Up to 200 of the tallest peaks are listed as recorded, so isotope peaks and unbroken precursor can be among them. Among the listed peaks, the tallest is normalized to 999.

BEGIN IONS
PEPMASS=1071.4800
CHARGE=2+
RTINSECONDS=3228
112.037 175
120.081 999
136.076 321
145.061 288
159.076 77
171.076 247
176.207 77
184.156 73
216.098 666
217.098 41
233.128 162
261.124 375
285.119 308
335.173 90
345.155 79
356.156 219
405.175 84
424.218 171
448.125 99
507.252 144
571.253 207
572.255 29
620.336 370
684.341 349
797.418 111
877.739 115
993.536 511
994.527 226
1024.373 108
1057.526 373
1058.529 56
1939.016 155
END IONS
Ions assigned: 120.081 -> immonium F, 136.076 -> immonium Y, 145.061 -> b2, 159.076 -> int(SA), 216.098 -> b3, 233.128 -> int(PY-CO), 261.124 -> int(PY), 345.155 -> b4-H2O, 424.218 -> y3, 507.252 -> y4-CH4SO, 571.253 -> y4, 572.255 -> y4 M+1, 620.336 -> y5-CH4SO, 684.341 -> y5, 797.418 -> y6, 993.536 -> y8-CH4SO, 1057.526 -> y8, 1058.529 -> y8 M+1
Hits:
1. SGAFSAGGYDGDPYILM[+15.9949]NYK | 0.90
Mods: oxidation on M17; Precursor mass error: +2.0 ppm; Bonds covered: 7 of 19; Protein match: Oligopeptidase F (pepF, S5ZZB5); Location: 368-387

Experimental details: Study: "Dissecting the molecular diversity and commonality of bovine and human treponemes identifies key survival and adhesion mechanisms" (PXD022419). The sample: organism: Treponema pedis; material: cell pellet. For digestion, trypsin was used. Measured on Q Exactive.